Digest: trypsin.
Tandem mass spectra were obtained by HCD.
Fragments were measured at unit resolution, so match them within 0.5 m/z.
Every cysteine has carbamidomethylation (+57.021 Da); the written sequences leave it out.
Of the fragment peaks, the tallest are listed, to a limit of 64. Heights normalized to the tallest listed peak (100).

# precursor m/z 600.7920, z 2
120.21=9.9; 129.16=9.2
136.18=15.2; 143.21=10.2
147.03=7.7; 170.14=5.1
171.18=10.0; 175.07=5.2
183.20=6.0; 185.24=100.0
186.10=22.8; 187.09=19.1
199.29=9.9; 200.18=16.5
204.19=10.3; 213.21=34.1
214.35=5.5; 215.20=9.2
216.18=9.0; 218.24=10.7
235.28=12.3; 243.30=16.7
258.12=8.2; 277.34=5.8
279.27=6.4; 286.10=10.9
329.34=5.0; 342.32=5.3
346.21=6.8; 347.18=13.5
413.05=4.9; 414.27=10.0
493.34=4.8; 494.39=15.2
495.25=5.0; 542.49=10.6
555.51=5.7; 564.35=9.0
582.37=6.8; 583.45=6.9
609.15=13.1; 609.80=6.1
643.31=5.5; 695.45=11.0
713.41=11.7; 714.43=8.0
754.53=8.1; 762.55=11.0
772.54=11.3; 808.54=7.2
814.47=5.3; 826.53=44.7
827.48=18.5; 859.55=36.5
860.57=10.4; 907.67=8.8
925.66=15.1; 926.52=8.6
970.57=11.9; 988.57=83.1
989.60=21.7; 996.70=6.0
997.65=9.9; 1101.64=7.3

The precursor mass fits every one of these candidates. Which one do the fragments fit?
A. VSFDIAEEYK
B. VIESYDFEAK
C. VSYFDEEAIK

B
Count the b and y ions that match: 4 for A, 11 for B and 3 for C.

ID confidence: very strong, 99%
Ion assignments: a(2) at 185.24; y(8) at 988.57; a(7) at 826.53; y(7) at 859.55; b(2) at 213.21; y(8)+i at 989.60; y(2)-H2O at 200.18; y(4) at 494.39; imm Y at 136.18; y(3) at 347.18; y(5) at 609.15; y(8)-H2O at 970.57; y(6) at 772.54; y(2) at 218.24; y(7)+i at 860.57; imm F at 120.21; y(1)-H2O at 129.16; y(6)-H2O at 754.53; y(1) at 147.03; y(9) at 1101.64; b(3) at 342.32; y(4)+i at 495.25; y(3)-H2O at 329.34